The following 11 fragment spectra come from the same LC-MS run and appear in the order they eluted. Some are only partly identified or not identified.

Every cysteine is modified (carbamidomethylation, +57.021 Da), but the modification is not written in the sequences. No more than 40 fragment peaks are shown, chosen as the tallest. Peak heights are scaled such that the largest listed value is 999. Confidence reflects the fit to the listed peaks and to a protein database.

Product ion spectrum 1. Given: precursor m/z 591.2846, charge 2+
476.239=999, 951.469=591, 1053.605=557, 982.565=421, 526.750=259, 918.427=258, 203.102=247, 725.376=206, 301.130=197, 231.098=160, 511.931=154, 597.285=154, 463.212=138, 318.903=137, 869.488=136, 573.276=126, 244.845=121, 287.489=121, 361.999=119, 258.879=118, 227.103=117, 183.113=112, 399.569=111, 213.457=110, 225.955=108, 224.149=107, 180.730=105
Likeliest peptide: TEPEKCVYR - 70%
Fragment assignments: 597.285 is y4, 725.376 is y5, 951.469 is y7, 476.239 is y7(2+), 231.098 is b2, 203.102 is a2

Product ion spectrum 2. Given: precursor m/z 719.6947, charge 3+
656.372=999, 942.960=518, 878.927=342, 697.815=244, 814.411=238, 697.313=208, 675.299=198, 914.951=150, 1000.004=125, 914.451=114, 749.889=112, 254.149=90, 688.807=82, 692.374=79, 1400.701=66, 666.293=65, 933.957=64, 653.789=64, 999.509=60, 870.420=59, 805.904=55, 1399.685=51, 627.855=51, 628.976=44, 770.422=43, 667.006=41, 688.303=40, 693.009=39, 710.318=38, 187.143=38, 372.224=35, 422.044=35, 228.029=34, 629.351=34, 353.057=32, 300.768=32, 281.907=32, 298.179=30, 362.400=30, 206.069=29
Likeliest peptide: GTLGAEEDESRIQQQGGRPK picked at isotope +1 - 90%
Molecular formula: C87H146N30O34; Calculated monoisotopic mass: 2155.0618 Da; Explained intensity: 46%; Protein: Endoplasmic reticulum junction formation protein lunapark (CTHT_0011300, G0S0U8); Position in protein: 150-169
Fragment assignments: 770.422 is y7, 627.855 is y11(2+), 692.374 is y12(2+), 749.889 is y13(2+), 814.411 is y14(2+), 878.927 is y15(2+), 914.451 is y16(2+), 942.960 is y17(2+), 628.976 is y17(3+), 999.509 is y18(2+), 805.904 is y14-NH3(2+), 870.420 is y15-NH3(2+), 933.957 is y17-H2O(2+), 254.149 is b3-H2O, 914.951 is y16(2+) M+1, 1000.004 is y18(2+) M+1

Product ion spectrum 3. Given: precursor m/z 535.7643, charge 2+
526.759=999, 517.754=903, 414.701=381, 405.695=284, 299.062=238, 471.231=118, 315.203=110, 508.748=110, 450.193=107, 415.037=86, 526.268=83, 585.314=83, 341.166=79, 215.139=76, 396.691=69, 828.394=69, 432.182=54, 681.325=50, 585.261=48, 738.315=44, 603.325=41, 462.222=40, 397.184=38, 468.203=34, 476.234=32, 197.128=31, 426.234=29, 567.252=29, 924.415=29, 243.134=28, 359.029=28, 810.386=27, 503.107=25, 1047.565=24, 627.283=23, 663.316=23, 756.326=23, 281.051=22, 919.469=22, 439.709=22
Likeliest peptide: EIFGREPAK + an aluminium ion in place of three protons (+23.958 Da) (site open) - 90%
Protein: Iron-sulfur cluster biogenesis chaperone, mitochondrial (CTHT_0033740, G0S5V3); Position in protein: 389-397
Fragment assignments: 315.203 is y3, 468.203 is y4, 681.325 is y6, 341.166 is y6(2+), 828.394 is y7, 414.701 is y7(2+), 243.134 is b2, 603.325 is b5, 756.326 is b6, 924.415 is b8, 450.193 is y4-H2O, 663.316 is y6-H2O, 810.386 is y7-H2O, 405.695 is y7-H2O(2+), 585.314 is b5-H2O, 738.315 is b6-H2O, 215.139 is a2, 526.759 is prec-H2O(2+)

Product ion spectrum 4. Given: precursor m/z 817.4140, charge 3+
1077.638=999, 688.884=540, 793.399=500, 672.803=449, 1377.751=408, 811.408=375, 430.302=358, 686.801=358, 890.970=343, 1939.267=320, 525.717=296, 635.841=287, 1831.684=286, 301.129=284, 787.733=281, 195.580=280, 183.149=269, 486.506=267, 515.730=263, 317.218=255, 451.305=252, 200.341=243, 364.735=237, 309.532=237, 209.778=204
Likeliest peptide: APIEEEHEHYHPKDAVHLGLK picked at isotope +1 - 90%
Molecular formula: C110H165N31O33; Calculated monoisotopic mass: 2448.2186 Da; Explained intensity: 42%; Protein: NADH-ubiquinone oxidoreductase-like protein (CTHT_0016630, G0S2B3); Position in protein: 2-22
Fragment assignments: 317.218 is y3, 430.302 is y4, 1077.638 is y10, 1377.751 is y12, 890.970 is y15(2+), 793.399 is y20(3+), 686.801 is b11(2+), 811.408 is prec-NH3(3+)

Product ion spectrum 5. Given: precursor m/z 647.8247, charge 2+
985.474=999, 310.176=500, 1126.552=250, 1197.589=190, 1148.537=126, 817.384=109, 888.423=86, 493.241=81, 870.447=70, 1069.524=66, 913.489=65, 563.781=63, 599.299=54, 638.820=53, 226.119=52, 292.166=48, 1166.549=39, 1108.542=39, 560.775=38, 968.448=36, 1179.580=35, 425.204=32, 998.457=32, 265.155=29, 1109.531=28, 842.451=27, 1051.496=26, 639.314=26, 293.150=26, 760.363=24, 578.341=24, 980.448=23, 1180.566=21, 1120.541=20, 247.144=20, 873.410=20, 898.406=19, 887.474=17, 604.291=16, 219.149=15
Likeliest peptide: PAGPVRYEDYK - 99%
Molecular formula: C59H87N15O18; Calculated monoisotopic mass: 1293.6354 Da; Explained intensity: 84%; Protein: NADH-ubiquinone oxidoreductase 49 kDa subunit-like protein (CTHT_0057080, G0SCG0); Position in protein: 395-405; Peptide ends: one end was not made by the enzyme
Fragment assignments: 310.176 is y2, 425.204 is y3, 873.410 is y6, 1069.524 is y8, 1126.552 is y9, 563.781 is y9(2+), 1197.589 is y10, 599.299 is y10(2+), 226.119 is b3, 578.341 is b6, 870.447 is b8, 985.474 is b9, 493.241 is b9(2+), 1148.537 is b10, 292.166 is y2-H2O, 293.150 is y2-NH3, 1108.542 is y9-H2O, 1109.531 is y9-NH3, 1179.580 is y10-H2O, 1180.566 is y10-NH3, 968.448 is b9-NH3, 842.451 is a8, 1120.541 is a10, 638.820 is prec-H2O(2+), 639.314 is prec-NH3(2+), 760.363 is internal PVRYED

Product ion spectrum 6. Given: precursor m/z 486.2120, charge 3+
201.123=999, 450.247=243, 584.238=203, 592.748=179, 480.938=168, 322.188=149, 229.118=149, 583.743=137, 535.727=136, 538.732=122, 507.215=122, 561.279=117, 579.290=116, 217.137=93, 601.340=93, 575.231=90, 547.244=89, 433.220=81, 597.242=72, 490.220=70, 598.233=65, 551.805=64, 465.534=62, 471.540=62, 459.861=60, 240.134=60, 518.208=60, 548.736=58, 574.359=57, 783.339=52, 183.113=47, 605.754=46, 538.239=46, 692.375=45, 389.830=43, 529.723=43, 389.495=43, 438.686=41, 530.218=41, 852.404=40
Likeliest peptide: not identified

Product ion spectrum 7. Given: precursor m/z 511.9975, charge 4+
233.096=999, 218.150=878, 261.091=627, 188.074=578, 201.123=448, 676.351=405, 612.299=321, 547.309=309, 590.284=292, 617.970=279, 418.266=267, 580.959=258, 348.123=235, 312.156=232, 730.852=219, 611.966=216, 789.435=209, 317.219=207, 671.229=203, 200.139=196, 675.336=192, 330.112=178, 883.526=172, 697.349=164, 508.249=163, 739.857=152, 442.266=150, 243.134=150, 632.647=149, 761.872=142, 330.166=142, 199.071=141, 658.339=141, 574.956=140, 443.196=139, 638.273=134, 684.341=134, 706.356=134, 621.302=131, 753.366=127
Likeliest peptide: MESLEGLTDKQIEETVAK with an aluminium ion in place of three protons (+23.958 Da); the site is not settled - 90%
Protein: NADH dehydrogenase-like protein (CTHT_0014320, G0S1P3); Position in protein: 72-89
Fragment assignments: 218.150 is y2, 317.219 is y3, 418.266 is y4, 547.309 is y5, 676.351 is y6, 789.435 is y7, 261.091 is b2, 348.123 is b3, 671.229 is b6, 200.139 is y2-H2O, 201.123 is y2-NH3, 658.339 is y6-H2O, 330.166 is y6-NH3(2+), 330.112 is b3-H2O, 443.196 is b4-H2O, 233.096 is a2, 243.134 is internal IE

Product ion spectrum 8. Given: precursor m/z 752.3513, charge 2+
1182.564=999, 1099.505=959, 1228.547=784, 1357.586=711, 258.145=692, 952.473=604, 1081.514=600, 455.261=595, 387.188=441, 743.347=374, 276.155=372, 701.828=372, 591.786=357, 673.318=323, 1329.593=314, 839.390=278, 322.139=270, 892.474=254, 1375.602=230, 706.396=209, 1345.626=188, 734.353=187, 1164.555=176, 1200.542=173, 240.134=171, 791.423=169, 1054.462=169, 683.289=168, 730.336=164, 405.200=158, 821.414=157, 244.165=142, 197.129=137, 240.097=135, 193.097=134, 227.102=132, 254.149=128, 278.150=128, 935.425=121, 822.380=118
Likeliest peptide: TGYTEIRYDEEK - 99%
Molecular formula: C65H98N16O25; Calculated monoisotopic mass: 1502.6889 Da; Explained intensity: 73%; Protein: NADH-ubiquinone oxidoreductase 30.4 kDa subunit-like protein (CTHT_0043400, G0S8U1); Position in protein: 229-240; Peptide ends: one end was not made by the enzyme
Fragment assignments: 276.155 is y2, 405.200 is y3, 683.289 is y5, 839.390 is y6, 952.473 is y7, 1081.514 is y8, 1182.564 is y9, 591.786 is y9(2+), 1345.626 is y10, 673.318 is y10(2+), 701.828 is y11(2+), 322.139 is b3, 821.414 is b7, 1099.505 is b9, 1228.547 is b10, 1357.586 is b11, 258.145 is y2-H2O, 387.188 is y3-H2O, 1164.555 is y9-H2O, 1329.593 is a11, 743.347 is prec-H2O(2+)

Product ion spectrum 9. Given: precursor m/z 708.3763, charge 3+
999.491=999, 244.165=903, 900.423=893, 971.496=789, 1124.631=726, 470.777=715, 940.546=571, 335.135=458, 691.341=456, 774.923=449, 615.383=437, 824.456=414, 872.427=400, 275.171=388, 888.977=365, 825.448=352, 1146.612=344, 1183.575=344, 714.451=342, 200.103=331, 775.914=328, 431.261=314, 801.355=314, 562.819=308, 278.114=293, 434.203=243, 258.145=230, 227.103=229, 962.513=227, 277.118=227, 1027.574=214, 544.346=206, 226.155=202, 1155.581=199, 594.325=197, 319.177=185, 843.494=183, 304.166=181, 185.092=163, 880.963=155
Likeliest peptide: unassigned

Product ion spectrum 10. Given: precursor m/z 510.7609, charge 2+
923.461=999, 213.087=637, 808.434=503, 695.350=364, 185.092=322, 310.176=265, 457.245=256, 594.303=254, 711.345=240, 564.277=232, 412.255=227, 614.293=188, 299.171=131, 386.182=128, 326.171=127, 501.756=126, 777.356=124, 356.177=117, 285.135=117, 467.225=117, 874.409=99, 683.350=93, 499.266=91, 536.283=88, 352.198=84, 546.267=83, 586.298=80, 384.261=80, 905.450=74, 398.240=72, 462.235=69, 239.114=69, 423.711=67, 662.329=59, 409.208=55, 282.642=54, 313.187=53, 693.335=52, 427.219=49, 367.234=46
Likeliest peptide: PDLTHFYK - 99%
Molecular formula: C49H69N11O13; Calculated monoisotopic mass: 1019.5076 Da; Explained intensity: 84%; Protein: Succinate dehydrogenase [ubiquinone] iron-sulfur subunit, mitochondrial (CTHT_0054850, G0SBU7); Position in protein: 157-164; Peptide ends: one end was not made by the enzyme
Fragment assignments: 310.176 is y2, 457.245 is y3, 594.303 is y4, 695.350 is y5, 808.434 is y6, 923.461 is y7, 462.235 is y7(2+), 213.087 is b2, 326.171 is b3, 427.219 is b4, 564.277 is b5, 282.642 is b5(2+), 711.345 is b6, 356.177 is b6(2+), 874.409 is b7, 905.450 is y7-H2O, 409.208 is b4-H2O, 546.267 is b5-H2O, 693.335 is b6-H2O, 185.092 is a2, 536.283 is a5, 683.350 is a6, 501.756 is prec-H2O(2+), 239.114 is internal TH, 285.135 is internal HF, 352.198 is internal LTH, 386.182 is internal THF, 467.225 is internal DLTH, 499.266 is internal LTHF

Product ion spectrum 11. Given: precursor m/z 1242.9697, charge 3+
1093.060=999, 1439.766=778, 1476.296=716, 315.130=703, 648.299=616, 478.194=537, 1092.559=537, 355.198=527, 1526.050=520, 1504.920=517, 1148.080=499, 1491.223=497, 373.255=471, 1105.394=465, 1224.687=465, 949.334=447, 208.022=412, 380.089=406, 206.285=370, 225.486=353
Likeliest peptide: DAQYAVEAPSGIVIQPEPAEELAKELGFEVGDVVR picked at isotope +1 - 60%
Fragment assignments: 373.255 is y3, 1092.559 is y20(2+), 1439.766 is y27(2+), 315.130 is b3, 478.194 is b4, 648.299 is b6, 1148.080 is y21-NH3(2+), 355.198 is internal PSGI, 1093.060 is y20(2+) M+1

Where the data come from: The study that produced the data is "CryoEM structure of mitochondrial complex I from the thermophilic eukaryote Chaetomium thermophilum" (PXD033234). The sample is from Thermochaetoides thermophila. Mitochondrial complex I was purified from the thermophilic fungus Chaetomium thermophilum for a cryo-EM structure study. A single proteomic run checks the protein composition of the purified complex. Peptides were produced with trypsin as the protease. Fragmentation: HCD; instrument: Orbitrap Fusion Lumos.